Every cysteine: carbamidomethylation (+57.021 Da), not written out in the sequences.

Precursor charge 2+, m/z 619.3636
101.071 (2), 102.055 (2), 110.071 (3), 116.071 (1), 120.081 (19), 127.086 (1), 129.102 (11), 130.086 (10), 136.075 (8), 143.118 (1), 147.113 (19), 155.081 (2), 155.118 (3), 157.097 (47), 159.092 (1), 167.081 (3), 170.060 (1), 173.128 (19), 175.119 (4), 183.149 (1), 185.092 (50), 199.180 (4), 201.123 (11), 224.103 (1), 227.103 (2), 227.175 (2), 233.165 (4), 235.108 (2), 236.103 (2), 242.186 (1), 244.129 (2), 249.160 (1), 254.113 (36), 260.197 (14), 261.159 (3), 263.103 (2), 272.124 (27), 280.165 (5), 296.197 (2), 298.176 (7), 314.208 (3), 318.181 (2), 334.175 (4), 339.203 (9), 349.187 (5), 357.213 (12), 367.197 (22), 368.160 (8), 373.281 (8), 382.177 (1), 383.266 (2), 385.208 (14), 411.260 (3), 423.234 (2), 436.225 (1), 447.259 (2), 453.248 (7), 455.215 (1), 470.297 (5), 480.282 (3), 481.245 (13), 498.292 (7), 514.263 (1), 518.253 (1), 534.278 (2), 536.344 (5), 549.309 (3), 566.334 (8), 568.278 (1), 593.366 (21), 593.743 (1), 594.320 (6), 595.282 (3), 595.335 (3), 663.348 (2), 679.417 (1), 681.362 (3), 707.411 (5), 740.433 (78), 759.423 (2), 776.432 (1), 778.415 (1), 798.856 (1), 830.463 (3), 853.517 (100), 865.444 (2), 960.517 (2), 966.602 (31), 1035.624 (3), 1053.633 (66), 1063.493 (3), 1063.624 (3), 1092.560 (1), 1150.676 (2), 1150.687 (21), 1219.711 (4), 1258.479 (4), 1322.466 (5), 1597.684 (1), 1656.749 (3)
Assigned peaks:
imm(F) 120.081
y1-H2O 129.102
y1-NH3 130.086
imm(Y) 136.075
y1 147.113
a2 157.097
b2-H2O 167.081
internal SI-CO 173.128
b2 185.092
internal II-CO 199.180
internal SI 201.123
internal II 227.175
internal IF-CO 233.165
y2-H2O 242.186
a3 244.129
b3-H2O 254.113
y2 260.197
internal IF 261.159
b3 272.124
internal PSI-H2O 280.165
internal SII-H2O 296.197
internal PSI 298.176
internal SII 314.208
internal IFG 318.181
internal GYL 334.175
a4 357.213
b4-H2O 367.197
internal FGY 368.160
y3 373.281
b4 385.208
internal PSII 411.260
internal GYLL 447.259
a5 470.297
b5-H2O 480.282
internal IFGY 481.245
b5 498.292
y4 536.344
y5 593.366
y6 740.433
y7 853.517
b8 865.444
b9-H2O 960.517
y8 966.602
y9-H2O 1035.624
y9 1053.633
y10 1150.687
Sequence: SPSIIFGYLLK
Match probability: 99%
PTMs: none
Molecular formula: C61H96N12O15
Monoisotopic mass: 1236.7118 Da
Observed mass: 1236.713 Da
Cleavage: one end was not made by the enzyme
Residues whose order the peaks leave open: none

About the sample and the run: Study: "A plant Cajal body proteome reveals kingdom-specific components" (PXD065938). The sample originates from Nicotiana benthamiana. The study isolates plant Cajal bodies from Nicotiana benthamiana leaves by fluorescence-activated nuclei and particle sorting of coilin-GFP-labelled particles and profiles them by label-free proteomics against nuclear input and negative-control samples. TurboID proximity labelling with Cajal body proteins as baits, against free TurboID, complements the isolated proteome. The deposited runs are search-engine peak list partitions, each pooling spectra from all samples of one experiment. Conditions of this sample: material: leaf nuclear fractions and isolated Cajal bodies; extract: fluorescence-activated sorted nuclei and particles, crosslink reversed; method: label-free, Orbitrap Exploris 480, top20 HCD; pooled peak list. Enzyme: trypsin. Fragment peaks have been charge-reduced to 1+ wherever their charge could be determined.